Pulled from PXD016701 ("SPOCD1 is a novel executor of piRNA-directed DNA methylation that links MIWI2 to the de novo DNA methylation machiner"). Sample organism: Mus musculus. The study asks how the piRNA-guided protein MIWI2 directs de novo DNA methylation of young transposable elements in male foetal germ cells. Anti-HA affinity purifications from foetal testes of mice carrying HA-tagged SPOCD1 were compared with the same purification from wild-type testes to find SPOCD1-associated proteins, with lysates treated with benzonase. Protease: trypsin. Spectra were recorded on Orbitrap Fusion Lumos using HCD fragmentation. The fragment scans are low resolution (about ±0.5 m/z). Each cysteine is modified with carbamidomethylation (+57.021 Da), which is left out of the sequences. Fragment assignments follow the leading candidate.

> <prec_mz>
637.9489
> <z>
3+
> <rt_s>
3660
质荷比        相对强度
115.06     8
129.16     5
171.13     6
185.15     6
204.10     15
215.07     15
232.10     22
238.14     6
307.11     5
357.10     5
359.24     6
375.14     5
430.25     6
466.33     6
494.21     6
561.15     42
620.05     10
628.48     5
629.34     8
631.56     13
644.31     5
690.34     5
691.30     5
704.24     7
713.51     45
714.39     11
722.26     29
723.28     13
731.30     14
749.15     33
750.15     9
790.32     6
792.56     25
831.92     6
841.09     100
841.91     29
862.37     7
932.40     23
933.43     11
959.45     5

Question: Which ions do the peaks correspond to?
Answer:
307.11 y_2
722.26 y_6
932.40 y_8
713.51 y_12^2
749.15 y_13^2
792.56 y_14^2
841.09 y_15^2
561.15 y_15^3
232.10 b_2
644.31 b_12^2
129.16 y_1-H2O
831.92 y_15-H2O^2
204.10 a_2
933.43 y_8 iso1

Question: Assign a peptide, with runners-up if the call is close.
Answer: ACPSAPCVHPLPGTCCK
Reliability: 0.99

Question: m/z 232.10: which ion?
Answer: Assignment for m/z 232.10: b_2, i.e. the first 2 residues (AC), charge 1+.

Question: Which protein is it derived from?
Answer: Kielin/chordin-like protein (Kcp, Q3U492), residues 582 to 598.

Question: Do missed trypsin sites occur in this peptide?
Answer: There are none.

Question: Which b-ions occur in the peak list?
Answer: b2 and b12.